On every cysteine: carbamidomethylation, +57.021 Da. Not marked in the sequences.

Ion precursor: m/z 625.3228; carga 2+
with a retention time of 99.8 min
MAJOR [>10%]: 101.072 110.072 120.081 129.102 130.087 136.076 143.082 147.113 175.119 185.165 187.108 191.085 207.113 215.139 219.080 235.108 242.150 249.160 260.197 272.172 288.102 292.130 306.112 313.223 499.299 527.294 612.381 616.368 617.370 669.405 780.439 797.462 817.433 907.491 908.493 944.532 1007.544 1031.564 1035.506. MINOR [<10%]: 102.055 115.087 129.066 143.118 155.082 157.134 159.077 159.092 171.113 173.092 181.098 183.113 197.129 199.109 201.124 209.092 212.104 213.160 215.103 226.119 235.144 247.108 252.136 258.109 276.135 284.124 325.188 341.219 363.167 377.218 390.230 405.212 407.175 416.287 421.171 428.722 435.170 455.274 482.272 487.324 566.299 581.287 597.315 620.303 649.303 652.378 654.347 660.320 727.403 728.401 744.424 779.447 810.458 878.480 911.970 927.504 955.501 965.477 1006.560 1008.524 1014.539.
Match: SMSFQGIRQPV
Assignment confidence: 99%
Calculated mass: 1248.6285 Da
Precursor mass error: +2.0 ppm
Intensity explained: 49%
Bonds covered: 7 of 10
Neutral mass: 1248.631 Da
Order not fixed by the main ion series: S1-M2, R8-Q9, P10-V11
Explained peaks: 669.405 is y(6) | 1031.564 is y(9) | 191.085 is a(2) | 797.462 is y(7) | 215.139 is y(2) | 219.080 is b(2) | 120.081 is Imm-F | 499.299 is y(4) | 944.532 is y(8) | 207.113 is int(SF-CO) | 288.102 is b(3)-H2O | 306.112 is b(3) | 1035.506 is b(9) | 780.439 is y(7)-NH3 | 101.072 is Imm-Q | 235.108 is int(SF) | 612.381 is y(5) | 1014.539 is y(9)-NH3 | 197.129 is y(2)-H2O | 325.188 is y(3)-H2O | 927.504 is y(8)-NH3 | 435.170 is b(4)-H2O | 276.135 is int(FQ) | 652.378 is y(6)-NH3 | 455.274 is int(QGIR) | 143.118 is int(GI-CO) | 171.113 is int(GI) | 482.272 is y(4)-NH3 | 363.167 is int(SFQ) | 226.119 is int(QP)

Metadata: This sample is of Homo sapiens origin. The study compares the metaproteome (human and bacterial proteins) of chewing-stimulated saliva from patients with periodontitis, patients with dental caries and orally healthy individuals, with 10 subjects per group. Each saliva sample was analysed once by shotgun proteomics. Sample conditions: material: stimulated saliva; extract: LysC and trypsin digest; method: nano-LC C18 reversed phase, Q Exactive HF, top12 DDA HCD. The data were collected using HCD fragmentation.